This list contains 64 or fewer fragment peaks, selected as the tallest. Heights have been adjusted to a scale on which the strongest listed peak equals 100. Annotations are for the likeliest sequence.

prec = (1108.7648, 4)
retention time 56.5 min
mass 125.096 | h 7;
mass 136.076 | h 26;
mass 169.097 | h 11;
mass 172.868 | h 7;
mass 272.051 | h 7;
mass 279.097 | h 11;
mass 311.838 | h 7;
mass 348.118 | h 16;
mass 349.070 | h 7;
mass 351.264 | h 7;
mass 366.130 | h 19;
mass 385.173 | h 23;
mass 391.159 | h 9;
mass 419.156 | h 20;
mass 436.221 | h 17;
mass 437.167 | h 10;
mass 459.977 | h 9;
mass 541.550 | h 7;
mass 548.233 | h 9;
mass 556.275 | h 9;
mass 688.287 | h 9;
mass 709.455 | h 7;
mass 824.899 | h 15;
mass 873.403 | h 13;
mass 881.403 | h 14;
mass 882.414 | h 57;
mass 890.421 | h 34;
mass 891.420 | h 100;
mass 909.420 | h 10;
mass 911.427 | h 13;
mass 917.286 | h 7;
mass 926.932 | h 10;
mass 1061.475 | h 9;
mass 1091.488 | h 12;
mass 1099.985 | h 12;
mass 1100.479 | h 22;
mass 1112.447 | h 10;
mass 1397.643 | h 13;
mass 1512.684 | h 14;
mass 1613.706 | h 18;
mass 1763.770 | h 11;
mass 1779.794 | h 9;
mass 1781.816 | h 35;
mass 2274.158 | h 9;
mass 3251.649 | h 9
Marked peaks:
m/z 136.076: immonium Y
m/z 385.173: y6^2+
m/z 688.287: y11^2+
m/z 1397.643: b25-NH3^2+
m/z 1763.770: b15-H2O
m/z 1779.794: y30^2+
m/z 1781.816: b15
Match: LTMNDIDAFEFHEAFSGQILANFKAMDSDWFAENYMGR - 25%
Neutral mass: 4431.030 Da

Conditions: The sample is from Homo sapiens. The proteins were cleaved with trypsin. Acquired on LTQ Orbitrap with HCD.